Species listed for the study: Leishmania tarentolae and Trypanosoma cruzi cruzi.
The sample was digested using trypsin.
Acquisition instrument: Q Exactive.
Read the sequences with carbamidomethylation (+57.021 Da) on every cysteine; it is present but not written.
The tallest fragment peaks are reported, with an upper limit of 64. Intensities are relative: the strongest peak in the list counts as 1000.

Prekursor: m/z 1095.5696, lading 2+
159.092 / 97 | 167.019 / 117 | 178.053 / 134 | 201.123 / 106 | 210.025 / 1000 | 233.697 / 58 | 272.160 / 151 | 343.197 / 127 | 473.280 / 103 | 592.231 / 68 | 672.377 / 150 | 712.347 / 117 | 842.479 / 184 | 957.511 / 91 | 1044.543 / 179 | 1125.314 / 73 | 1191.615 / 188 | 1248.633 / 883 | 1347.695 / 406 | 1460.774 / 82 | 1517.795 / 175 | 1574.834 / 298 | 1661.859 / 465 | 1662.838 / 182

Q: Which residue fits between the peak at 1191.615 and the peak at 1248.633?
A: The residue mass of glycine (G) is 57.021, which matches the gap of 57.018.

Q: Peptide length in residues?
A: The peptide is 22 residues long.

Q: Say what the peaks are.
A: y4 (473.280), y6 (672.377), y8 (842.479), y9 (957.511), y10 (1044.543), y11 (1191.615), y12 (1248.633), y13 (1347.695), y14 (1460.774), y15 (1517.795), y16 (1574.834), y17 (1661.859), b2 (201.123), b3 (272.160), b4 (343.197), b8-H2O (712.347), immonium W (159.092)

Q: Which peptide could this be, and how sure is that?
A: SIAAWSGGLVGFSDAVAQAVQR [99%]

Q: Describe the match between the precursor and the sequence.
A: Error in ppm: +0.8 (calculated m/z 1095.5687).